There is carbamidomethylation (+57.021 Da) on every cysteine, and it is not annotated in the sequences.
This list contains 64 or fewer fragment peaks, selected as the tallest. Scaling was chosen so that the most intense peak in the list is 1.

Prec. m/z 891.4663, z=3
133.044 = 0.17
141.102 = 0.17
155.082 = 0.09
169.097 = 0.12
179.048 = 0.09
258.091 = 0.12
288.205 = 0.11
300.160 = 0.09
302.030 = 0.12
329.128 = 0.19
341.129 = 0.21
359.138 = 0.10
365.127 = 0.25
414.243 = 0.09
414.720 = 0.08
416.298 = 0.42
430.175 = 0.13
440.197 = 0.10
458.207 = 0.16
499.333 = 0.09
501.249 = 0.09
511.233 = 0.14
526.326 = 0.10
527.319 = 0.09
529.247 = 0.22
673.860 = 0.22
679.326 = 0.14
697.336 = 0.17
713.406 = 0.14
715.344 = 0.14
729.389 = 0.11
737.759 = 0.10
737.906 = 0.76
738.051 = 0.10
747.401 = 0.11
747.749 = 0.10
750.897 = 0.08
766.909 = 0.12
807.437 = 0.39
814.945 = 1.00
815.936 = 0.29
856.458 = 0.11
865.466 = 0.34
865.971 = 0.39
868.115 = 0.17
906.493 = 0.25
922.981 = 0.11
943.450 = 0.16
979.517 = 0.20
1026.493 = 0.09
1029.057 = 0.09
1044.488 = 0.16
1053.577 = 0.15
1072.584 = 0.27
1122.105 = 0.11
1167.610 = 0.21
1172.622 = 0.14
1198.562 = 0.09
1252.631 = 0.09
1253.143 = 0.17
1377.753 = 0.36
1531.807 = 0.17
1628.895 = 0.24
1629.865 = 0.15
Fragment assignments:
416.30 y3 +IRK
807.44 y6 +FED
906.49 y7 +V
1053.58 y8 +F
1167.61 y9 +N
1377.75 y11 +PI
737.91 y12(2+) +P
1531.81 y13 +G
1628.90 y14 +P
814.95 y14(2+)
865.47 y15(2+) +T
922.98 y16(2+) +D
979.52 y17(2+) +L
1029.06 y18(2+) +V
1072.58 y19(2+) +S
1122.11 y20(2+) +V
1172.62 y21(2+) +T
1252.63 y22(2+) +C
169.10 b2 +AP
329.13 b3 +C
430.18 b4 +T
529.25 b5 +V
715.34 b7 +SV
943.45 b9 +LD
1044.49 b10 +T
1198.56 b12 +PG
729.39 y12-NH3(2+)
856.46 y15-H2O(2+)
511.23 b5-H2O
697.34 b7-H2O
1026.49 b10-H2O
141.10 a2
501.25 a5
155.08 internal PG
258.09 internal PC
341.13 internal PCT-H2O
359.14 internal PCT
458.21 internal PCTV
133.04 imm C(cam)
865.97 y15(2+) 13C
1253.14 y22(2+) 13C
Assignment: APCTVSVLDTPGPPINFVFEDIRK - firm, 98%
Chemical formula: C121H190N30O36S
Monoisotopic mass: 2671.3680 Da
Precursor error: +3.4 ppm
Bonds covered: 17 of 23
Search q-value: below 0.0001
From protein: Titin (TTN, Q8WZ42)
Neutral mass: 2671.377 Da
Residues whose order the peaks leave open: A1-P2, P14-I15, F19-D21, I22-K24

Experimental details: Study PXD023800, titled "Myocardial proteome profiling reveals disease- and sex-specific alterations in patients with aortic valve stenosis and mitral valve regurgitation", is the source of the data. The analysed material came from Homo sapiens. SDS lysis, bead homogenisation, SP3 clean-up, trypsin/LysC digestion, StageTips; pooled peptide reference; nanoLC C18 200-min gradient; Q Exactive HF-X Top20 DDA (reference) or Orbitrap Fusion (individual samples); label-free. The enzyme used for digestion was trypsin. Fragmented using HCD.